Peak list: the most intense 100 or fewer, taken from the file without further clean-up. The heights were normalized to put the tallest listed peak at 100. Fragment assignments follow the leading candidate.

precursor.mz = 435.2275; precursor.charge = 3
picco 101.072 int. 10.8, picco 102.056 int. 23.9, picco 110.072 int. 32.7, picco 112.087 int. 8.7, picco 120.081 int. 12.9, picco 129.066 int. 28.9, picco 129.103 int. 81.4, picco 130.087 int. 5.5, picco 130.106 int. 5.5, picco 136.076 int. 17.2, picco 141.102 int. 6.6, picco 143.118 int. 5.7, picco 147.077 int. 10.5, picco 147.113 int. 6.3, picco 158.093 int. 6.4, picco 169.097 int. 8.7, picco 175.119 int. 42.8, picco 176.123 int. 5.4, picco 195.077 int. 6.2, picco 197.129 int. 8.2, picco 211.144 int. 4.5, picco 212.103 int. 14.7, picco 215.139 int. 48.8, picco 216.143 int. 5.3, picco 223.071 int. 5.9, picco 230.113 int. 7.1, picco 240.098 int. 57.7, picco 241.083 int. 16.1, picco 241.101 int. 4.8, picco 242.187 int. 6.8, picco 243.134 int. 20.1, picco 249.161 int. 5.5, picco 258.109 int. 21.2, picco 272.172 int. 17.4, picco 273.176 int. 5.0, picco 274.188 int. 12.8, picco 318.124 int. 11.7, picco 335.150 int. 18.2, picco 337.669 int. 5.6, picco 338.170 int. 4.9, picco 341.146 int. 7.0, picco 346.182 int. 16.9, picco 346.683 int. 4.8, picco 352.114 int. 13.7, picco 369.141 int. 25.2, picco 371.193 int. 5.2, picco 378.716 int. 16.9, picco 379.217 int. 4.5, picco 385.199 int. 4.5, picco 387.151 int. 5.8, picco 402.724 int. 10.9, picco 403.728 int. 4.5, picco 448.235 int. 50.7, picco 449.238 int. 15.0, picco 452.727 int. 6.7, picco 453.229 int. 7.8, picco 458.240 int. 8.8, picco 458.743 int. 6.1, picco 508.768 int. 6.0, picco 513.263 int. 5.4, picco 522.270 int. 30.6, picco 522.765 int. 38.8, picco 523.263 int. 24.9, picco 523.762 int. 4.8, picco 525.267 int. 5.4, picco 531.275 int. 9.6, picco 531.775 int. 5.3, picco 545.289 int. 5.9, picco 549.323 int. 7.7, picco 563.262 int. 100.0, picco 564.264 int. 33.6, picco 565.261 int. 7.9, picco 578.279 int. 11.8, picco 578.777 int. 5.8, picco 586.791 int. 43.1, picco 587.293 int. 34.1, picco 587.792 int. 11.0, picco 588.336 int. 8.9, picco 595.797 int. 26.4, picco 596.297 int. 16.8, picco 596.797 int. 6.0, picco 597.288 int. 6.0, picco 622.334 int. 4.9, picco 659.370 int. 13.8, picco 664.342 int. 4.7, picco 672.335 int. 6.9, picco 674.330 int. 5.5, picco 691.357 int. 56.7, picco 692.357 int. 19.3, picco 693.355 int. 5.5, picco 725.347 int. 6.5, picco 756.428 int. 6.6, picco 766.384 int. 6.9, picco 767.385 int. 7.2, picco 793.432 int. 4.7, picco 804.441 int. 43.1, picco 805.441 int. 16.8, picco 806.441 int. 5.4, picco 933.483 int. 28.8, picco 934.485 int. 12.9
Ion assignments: 101.07: immonium Q, 102.06: immonium E, 112.09: immonium R-NH3, 158.09: y(1)-NH3, 175.12: y(1), 176.12: y(1) 13C, 215.14: a(2), 216.14: a(2) 13C, 230.11: int EQ-CO, 240.10: int EQ-H2O, 241.10: int EQ-H2O 13C, 242.19: int LK, 243.13: b(2), 258.11: int EQ, 318.12: y(2)-NH3, 335.15: y(2), 337.67: y(5)-NH3(2+), 338.17: y(5)-NH3(2+) 13C, 346.18: y(5)(2+), 346.68: y(5)(2+) 13C, 369.14: int EQE-H2O, 371.19: b(3), 387.15: int EQE, 402.72: y(6)(2+), 448.24: y(3), 449.24: y(3) 13C, 458.24: y(7)-H2O(2+), 458.74: y(7)-H2O(2+) 13C, 522.27: y(8)-H2O(2+), 522.77: y(8)-NH3(2+), 523.26: y(8)-NH3(2+) 13C, 523.76: y(8)-NH3(2+) 13C2, 531.28: y(8)(2+), 531.78: y(8)(2+) 13C, 563.26: y(4), 564.26: y(4) 13C, 586.79: y(9)-H2O(2+), 587.29: y(9)-H2O(2+) 13C, 587.79: y(9)-H2O(2+) 13C2, 595.80: y(9)(2+), 596.30: y(9)(2+) 13C, 596.80: y(9)(2+) 13C2, 674.33: y(5)-NH3, 691.36: y(5), 692.36: y(5) 13C, 693.36: y(5) 13C2, 804.44: y(6), 805.44: y(6) 13C, 806.44: y(6) 13C2, 933.48: y(7), 934.49: y(7) 13C
Peptide: IEQELKDIC[Carbamidomethyl]R (confidence 99%)
Mods: carbamidomethylation on C9
Formula: C54H94N16O19S
Monoisotopic mass: 1302.6602 Da
Matched intensity: 67%
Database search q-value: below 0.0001
Protein's organism: Dicentrarchus labrax
Stretches of unproven order: none

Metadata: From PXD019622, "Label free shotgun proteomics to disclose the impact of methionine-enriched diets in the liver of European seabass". Biological source: Dicentrarchus labrax. Conditions of this sample: material: liver; time: 85 days of feeding. Proteins were digested with trypsin. MS instrument: Q Exactive.